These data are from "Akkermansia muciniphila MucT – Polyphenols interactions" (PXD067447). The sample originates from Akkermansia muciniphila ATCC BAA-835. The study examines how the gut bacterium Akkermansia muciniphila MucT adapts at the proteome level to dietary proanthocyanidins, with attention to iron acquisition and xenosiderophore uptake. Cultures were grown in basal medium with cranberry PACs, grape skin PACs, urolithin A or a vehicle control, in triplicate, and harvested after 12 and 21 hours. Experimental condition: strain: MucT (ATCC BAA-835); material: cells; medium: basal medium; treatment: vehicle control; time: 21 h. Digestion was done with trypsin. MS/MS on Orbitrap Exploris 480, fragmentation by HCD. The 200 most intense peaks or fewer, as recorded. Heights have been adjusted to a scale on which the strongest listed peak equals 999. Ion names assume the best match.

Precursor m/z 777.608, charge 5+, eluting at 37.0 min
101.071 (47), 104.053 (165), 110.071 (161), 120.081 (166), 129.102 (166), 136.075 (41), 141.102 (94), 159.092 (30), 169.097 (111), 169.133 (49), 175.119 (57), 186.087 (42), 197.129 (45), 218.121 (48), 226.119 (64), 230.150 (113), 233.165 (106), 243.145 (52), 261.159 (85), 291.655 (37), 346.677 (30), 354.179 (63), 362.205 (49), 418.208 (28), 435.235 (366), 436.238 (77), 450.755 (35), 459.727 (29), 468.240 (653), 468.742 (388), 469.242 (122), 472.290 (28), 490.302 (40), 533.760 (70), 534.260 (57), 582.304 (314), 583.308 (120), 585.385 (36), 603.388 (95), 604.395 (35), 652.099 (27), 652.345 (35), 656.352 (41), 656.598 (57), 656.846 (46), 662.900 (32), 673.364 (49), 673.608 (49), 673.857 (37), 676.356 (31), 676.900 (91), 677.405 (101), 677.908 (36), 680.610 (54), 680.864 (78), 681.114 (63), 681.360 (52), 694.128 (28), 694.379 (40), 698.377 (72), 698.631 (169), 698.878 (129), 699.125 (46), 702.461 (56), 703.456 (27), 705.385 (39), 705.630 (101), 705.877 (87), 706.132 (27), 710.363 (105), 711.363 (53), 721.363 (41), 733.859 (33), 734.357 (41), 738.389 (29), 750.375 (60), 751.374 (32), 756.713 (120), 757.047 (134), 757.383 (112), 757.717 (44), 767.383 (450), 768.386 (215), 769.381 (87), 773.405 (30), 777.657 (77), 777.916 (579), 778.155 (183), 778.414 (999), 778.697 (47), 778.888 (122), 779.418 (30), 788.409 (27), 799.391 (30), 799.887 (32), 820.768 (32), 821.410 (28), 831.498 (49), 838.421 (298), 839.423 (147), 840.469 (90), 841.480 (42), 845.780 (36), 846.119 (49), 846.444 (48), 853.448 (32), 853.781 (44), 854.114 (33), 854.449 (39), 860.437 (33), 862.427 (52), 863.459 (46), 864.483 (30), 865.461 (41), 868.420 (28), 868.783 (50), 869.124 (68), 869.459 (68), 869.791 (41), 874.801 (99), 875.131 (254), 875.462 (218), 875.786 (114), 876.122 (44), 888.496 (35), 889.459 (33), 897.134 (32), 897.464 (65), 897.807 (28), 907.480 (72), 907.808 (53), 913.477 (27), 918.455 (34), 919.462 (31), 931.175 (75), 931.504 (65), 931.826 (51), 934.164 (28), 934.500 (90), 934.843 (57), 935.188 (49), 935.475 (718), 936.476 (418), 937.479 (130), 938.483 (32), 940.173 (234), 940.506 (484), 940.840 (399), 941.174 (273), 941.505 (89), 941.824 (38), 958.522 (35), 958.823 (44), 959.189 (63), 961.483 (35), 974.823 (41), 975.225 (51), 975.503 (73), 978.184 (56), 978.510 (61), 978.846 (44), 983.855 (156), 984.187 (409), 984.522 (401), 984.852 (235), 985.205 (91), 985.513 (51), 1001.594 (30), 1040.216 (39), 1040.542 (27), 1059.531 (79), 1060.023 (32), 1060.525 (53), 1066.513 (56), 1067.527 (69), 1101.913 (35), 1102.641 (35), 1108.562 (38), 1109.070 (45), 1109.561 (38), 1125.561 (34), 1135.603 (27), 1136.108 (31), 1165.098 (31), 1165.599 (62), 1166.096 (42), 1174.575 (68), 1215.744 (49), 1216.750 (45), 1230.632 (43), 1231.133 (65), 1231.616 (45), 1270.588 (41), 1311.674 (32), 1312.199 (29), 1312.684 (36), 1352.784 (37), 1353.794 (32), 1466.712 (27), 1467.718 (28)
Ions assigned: 175.119 y1 +R, 435.235 y3 +PY, 218.121 y3++, 582.304 y4 +F, 291.655 y4++, 710.363 y5 +Q, 767.383 y6 +G, 838.421 y7 +A, 935.475 y8 +P, 468.240 y8++, 1066.513 y9 +M, 533.760 y9++, 261.159 b2 +LF, 362.205 b3 +T, 490.302 b4 +K, 603.388 b5 +L, 702.461 b6 +V, 831.498 b7 +E, 1001.594 b9 +GI, 1102.641 b10 +T, 1215.744 b11 +L, 1352.784 b12 +H, 676.900 b12++, 845.780 b21+++, 874.801 b22+++ +S, 940.173 b24+++ +PV, 983.855 b25+++ +M, 418.208 y3-NH3, 918.455 y8-NH3, 459.727 y8-NH3++, 799.391 y14-H2O++, 243.145 b2-H2O, 472.290 b4-H2O, 233.165 a2, 141.102 internal PA-CO, 169.097 internal PA, 169.133 internal PV-CO, 186.087 internal GQ, 197.129 internal PV, 226.119 internal PAG, 230.150 internal TK, 354.179 internal PAGQ, 101.071 immonium Q, 104.053 immonium M, 110.071 immonium H, 120.081 immonium F, 136.075 immonium Y, 159.092 immonium W, 436.238 y3 isotope, 468.742 y8++ isotope, 469.242 y8++ 2nd isotope, 534.260 y9++ isotope, 583.308 y4 isotope, 604.395 b5 isotope, 677.405 b12++ isotope, 677.908 b12++ 2nd isotope, 711.363 y5 isotope, 768.386 y6 isotope, 799.887 y14-H2O++ isotope, 839.423 y7 isotope, 846.119 b21+++ isotope, 875.131 b22+++ isotope, 875.462 b22+++ 2nd isotope, 919.462 y8-NH3 isotope, 936.476 y8 isotope, 937.479 y8 2nd isotope, 938.483 y8 3rd isotope, 940.506 b24+++ isotope, 940.840 b24+++ 2nd isotope, 941.174 b24+++ 3rd isotope, 984.187 b25+++ isotope, 984.522 b25+++ 2nd isotope, 984.852 b25+++ 3rd isotope, 1216.750 b11 isotope, 1353.794 b12 isotope
Plausible peptides:
* LFTKLVEGITLHPIYNKWDEHSPVMPAGQFPYR (very high)
Calculated mass: 3882.9920 Da | Bonds covered: 20 of 32 | Source protein: Methylmalonyl-CoA mutase (Amuc_1984, B2UNS9) | Measured neutral mass: 3883.004 Da | Residues whose order the peaks leave open: L1-F2, G8-I9, P13-H21, P23-V24, P31-Y32